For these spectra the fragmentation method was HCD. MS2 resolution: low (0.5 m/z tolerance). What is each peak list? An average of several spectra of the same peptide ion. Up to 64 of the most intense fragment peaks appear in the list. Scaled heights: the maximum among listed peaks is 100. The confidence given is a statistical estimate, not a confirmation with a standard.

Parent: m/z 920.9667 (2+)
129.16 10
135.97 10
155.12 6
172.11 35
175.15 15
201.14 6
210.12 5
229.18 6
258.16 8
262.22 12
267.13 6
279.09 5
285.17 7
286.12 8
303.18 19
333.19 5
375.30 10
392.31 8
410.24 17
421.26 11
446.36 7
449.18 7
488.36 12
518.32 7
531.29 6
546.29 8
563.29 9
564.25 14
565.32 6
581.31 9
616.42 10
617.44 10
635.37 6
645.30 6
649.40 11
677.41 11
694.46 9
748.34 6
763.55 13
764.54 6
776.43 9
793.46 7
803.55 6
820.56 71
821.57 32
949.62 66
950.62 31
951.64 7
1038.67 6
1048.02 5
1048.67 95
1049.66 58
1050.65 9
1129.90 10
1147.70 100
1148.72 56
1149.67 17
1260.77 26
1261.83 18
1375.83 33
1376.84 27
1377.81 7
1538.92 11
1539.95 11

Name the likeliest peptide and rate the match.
{"GNMYDIVVEGFQLLSR": "confident, 99%"}

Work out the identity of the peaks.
{"155.12": "b2-NH3+", "172.11": "b2+", "175.15": "y1+", "262.22": "y2+", "285.17": "b3-H2O+", "286.12": "b3-NH3+", "303.18": "b3+", "375.30": "y3+", "449.18": "b4-NH3+", "488.36": "y4+", "563.29": "b5-H2O+", "564.25": "b5-NH3+", "565.32": "b5-NH3+ M+1", "581.31": "b5+", "616.42": "y5+", "677.41": "b6-NH3+", "694.46": "b6+", "763.55": "y6+", "764.54": "y6+ M+1", "776.43": "b7-NH3+", "793.46": "b7+", "803.55": "y7-NH3+", "820.56": "y7+", "821.57": "y7+ M+1", "949.62": "y8+", "950.62": "y8+ M+1", "1048.67": "y9+", "1049.66": "y9+ M+1", "1147.70": "y10+", "1148.72": "y10+ M+1", "1260.77": "y11+", "1261.83": "y11+ M+1", "1375.83": "y12+", "1376.84": "y12+ M+1", "1538.92": "y13+", "1539.95": "y13+ M+1"}

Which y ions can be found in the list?
y1, y2, y3, y4, y5, y6, y7, y8, y9, y10, y11, y12 and y13.

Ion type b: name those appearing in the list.
b2, b3, b5, b6 and b7.

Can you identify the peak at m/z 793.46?
m/z 793.46: b7+, the first 7 residues (GNMYDIV), charge 1+.